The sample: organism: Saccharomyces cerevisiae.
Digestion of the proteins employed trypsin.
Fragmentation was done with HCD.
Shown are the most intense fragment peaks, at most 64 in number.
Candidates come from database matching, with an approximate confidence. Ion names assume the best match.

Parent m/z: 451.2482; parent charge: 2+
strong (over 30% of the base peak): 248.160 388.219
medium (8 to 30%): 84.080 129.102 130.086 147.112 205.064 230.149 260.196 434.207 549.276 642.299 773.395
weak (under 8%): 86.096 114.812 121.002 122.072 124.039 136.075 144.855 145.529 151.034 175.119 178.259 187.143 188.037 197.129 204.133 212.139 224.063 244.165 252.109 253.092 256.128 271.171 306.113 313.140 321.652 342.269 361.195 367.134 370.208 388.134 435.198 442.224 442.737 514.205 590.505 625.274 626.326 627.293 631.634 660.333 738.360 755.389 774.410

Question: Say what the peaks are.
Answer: 147.112 (y1); 260.196 (y2); 626.326 (y5); 773.395 (y6); 642.299 (b5); 321.652 (b5++); 755.389 (b6); 129.102 (y1-H2O); 130.086 (y1-NH3); 625.274 (b5-NH3); 313.140 (b5-NH3++); 738.360 (b6-NH3); 442.737 (p-NH3++); 367.134 (int. NHD); 514.205 (int. FNHD); 84.080 (Imm-K-NH3); 86.096 (Imm-L/I)

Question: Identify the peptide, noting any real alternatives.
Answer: KFNHDIK, fairly high